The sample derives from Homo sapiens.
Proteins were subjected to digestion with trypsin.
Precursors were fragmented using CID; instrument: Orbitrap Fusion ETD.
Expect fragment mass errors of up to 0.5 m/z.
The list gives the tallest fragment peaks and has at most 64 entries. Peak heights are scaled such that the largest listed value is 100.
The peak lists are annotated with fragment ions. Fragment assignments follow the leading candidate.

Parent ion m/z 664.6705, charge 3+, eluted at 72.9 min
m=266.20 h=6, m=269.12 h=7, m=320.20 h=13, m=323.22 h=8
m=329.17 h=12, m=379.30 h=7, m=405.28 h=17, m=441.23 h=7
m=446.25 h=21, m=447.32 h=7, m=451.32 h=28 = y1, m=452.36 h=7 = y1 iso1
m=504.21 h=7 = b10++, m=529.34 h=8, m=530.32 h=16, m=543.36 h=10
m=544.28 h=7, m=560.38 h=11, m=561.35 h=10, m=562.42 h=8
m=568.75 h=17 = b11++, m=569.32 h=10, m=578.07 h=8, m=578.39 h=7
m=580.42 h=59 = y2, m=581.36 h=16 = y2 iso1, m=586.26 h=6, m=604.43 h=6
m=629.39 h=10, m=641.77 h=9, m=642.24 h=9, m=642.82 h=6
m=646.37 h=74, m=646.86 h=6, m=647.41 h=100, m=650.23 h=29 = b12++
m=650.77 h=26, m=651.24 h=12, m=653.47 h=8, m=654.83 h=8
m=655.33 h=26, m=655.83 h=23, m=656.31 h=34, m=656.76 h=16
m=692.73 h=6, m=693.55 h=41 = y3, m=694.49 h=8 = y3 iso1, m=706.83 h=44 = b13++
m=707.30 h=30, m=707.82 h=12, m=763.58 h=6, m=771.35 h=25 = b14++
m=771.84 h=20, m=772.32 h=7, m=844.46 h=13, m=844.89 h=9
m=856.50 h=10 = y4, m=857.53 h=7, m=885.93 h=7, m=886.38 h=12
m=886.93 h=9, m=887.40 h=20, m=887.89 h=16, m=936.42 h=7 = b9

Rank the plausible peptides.
GHENVEAAQAEYIEK(itraq8)
Est. probability: 0.99

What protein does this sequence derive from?
Propionyl-CoA carboxylase beta chain, mitochondrial (PCCB, P05166), residues 475 to 489.

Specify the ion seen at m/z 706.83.
The signal at m/z 706.83 corresponds to b13++, namely the first 13 residues (GHENVEAAQAEYI), charge 2+.

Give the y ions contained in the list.
y1, y2, y3 and y4.

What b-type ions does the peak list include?
b9, b10, b11, b12, b13 and b14.